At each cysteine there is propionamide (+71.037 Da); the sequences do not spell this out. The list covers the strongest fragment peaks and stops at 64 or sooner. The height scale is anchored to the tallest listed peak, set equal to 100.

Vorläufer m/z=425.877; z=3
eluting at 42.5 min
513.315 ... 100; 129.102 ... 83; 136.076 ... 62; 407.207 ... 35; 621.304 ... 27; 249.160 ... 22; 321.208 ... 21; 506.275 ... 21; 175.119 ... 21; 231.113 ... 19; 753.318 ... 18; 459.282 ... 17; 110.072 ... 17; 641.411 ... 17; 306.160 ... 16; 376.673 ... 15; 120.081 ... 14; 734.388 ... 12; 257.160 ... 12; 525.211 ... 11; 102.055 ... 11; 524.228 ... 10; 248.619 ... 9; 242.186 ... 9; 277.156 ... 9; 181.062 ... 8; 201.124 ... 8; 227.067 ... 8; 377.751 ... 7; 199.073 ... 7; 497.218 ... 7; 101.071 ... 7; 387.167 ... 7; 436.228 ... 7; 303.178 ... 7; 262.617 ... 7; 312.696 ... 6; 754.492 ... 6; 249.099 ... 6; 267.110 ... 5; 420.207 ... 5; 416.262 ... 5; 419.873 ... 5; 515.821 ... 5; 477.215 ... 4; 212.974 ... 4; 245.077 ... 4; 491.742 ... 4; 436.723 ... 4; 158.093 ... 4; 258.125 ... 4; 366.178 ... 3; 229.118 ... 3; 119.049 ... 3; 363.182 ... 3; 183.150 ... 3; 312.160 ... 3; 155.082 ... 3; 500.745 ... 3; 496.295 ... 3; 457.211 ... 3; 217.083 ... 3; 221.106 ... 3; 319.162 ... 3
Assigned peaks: y3 = 407.207, y5 = 621.304, y4 = 506.275, y1 = 175.119, b6-NH3 = 753.318, imm. H = 110.072, y2 = 306.160, b6-H2O 2+ = 376.673, imm. F = 120.081, y6 = 734.388, b4-NH3 = 525.211, imm. E = 102.055, b4-H2O = 524.228, a1 = 101.071, b3-H2O = 387.167, y7 2+ = 436.228, b4-H2O 2+ = 262.617, p-H2O 3+ 13C = 420.207, p-H2O 3+ = 419.873, y8-H2O 2+ = 491.742, y1-NH3 = 158.093, b2-H2O = 258.125, HLD internal = 366.178, y8 2+ = 500.745, b5-H2O 2+ = 319.162
Best match: QFEHLDVTMR
Confidence: secure, 99%
Modifications: none; Theoretical neutral mass: 1274.6078 Da; Explained intensity: 36%
Further peaks fit a co-eluting peptide: EDLYLKPIQR/3 at m/z 425.57, with b2 = 245.077, y2 = 303.178, y3 = 416.262, y4 = 513.315, y5 = 641.411, y6 = 754.492

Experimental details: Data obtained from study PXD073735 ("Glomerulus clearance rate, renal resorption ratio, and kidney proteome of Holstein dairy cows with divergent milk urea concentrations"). Derived from Bos taurus. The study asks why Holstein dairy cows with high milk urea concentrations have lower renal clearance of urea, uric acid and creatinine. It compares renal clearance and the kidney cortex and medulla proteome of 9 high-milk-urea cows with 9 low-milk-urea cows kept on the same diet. The sample: strain: German Holstein; material: kidney cortex and medulla; medium: total mixed ration, 15% crude protein. The proteins underwent trypsin digestion. Spectrometer: Q Exactive HF.